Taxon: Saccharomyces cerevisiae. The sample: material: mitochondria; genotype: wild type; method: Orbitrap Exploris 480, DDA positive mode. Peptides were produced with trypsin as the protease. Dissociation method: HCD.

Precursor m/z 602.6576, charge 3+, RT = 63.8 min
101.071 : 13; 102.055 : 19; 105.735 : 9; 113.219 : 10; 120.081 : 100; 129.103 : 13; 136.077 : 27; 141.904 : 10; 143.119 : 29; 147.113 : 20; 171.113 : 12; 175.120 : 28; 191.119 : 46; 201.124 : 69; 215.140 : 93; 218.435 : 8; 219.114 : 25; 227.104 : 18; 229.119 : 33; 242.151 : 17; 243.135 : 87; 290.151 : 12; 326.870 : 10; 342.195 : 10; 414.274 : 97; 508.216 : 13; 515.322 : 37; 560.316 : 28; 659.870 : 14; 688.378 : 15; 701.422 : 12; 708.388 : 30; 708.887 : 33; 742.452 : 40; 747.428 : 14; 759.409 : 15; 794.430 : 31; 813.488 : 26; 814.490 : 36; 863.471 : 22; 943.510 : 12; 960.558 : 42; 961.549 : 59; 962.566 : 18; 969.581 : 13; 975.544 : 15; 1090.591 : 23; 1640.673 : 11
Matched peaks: F immonium 120.081, a2 191.119, y13²⁺ iso1 708.887, y15²⁺ 794.430, y13²⁺ 708.388, y5 560.316, y1 175.120, b2 219.114, y6 688.378, Q immonium 101.071, b3 290.151
Interpretation: AFATPDIVPALQSQVAR plus a sodium ion in place of a proton (+21.982 Da), site not determined [40%]
Observed mass: 1804.951 Da